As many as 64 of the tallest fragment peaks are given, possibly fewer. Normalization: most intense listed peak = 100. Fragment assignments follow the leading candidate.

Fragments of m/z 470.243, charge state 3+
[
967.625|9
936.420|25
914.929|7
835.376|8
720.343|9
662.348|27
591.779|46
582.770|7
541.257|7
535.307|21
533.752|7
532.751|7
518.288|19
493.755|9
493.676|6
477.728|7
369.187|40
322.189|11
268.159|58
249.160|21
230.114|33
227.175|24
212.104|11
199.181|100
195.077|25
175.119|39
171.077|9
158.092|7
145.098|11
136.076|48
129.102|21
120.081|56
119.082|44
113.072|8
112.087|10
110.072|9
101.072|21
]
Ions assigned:
101.072  immonium Q
112.087  immonium R-17
120.081  immonium F
158.092  y1-17
175.119  y1
199.181  a2
212.104  TQ-18 internal
227.175  b2
230.114  TQ internal
268.159  y4^2+
322.189  y2
369.187  y6^2+
518.288  y4-17
532.751  y9-17^2+
535.307  y4
541.257  y9^2+
582.770  y10-18^2+
591.779  y10^2+
720.343  y6-17
835.376  y7-17
936.420  y8-17
Candidate sequences:
1. LLTQTDSDGRFR | near certain
Modifications: none | Molecular formula: C59H97N19O21 | Explained intensity: 67% | Backbone bonds with an ion: 6 of 11 | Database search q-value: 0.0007 | From protein: Cartilage intermediate layer protein 1 (CILP, O75339) | Protein positions: 252-263 | Residues the ladder does not order: Q4-D6, S7-D8, G9-R10

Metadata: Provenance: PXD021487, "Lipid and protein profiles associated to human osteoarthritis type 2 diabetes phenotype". Material from Homo sapiens was analysed. Human articular cartilage from osteoarthritis patients with or without type 2 diabetes was profiled to find protein (and lipid) differences linked to the metabolic osteoarthritis/diabetes phenotype. The proteomic part uses label-free shotgun LC-MS/MS of cartilage digests. Proteolysis: trypsin. Instrument: Q Exactive; fragmentation: HCD.